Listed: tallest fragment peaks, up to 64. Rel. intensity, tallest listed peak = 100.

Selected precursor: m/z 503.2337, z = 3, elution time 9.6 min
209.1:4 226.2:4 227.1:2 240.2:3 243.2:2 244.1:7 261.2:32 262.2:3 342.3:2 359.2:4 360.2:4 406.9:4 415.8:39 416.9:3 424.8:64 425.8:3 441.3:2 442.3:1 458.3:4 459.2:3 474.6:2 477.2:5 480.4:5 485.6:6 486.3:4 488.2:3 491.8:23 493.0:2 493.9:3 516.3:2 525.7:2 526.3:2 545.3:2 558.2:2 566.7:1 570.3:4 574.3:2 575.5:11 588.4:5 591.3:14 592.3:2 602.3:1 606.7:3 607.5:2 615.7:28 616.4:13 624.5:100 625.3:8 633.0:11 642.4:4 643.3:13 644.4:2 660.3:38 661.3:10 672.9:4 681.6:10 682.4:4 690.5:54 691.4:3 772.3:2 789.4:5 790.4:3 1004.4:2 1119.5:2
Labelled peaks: 261.2 = y2, 477.2 = y4, 591.3 = y5, 360.2 = y6++, 424.8 = y7++, 575.5 = y10++, 633.0 = y11++, 690.5 = y12++, 458.3 = b4, 545.3 = b5, 660.3 = b6, 789.4 = b7, 624.5 = b11++, 226.2 = b2-H2O, 441.3 = b4-NH3, 643.3 = b6-NH3, 615.7 = b11-H2O++ or b11-NH3++, 681.6 = b12++ or y12-H2O++, 592.3 = y5 M+1, 644.4 = b6-NH3 M+1, 661.3 = b6 M+1, 790.4 = b7 M+1
Candidate: KDDVSDEKNTDNK
Estimated confidence: confident
Alternative assignments: nothing close
Modified residues: none; Cleavages seen: 10 of 12; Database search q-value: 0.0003; Order not shown by the fragments: T10-D11, N12-K13

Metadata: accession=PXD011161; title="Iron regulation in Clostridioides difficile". Material from Clostridioides difficile 050-P50-2011 was analysed. Cells lysed by sonication in urea/thiourea/CHAPS buffer, acetone precipitation, SDS-PAGE with lanes cut into 10 slices, in-gel trypsin digestion; nanoLC (self-packed C18, 80 min acetic acid/acetonitrile gradient) on an Orbitrap Elite. Sample details: material: cells (cytoplasmic proteome); genotype: wild type; treatment: high iron; dose: 15 µM iron; time: exponential growth phase; medium: Clostridium difficile minimal medium (CDMM). Cleaved with trypsin. Which instrument and fragmentation? LTQ Orbitrap Elite and CID. Fragment tolerance: 0.5 m/z.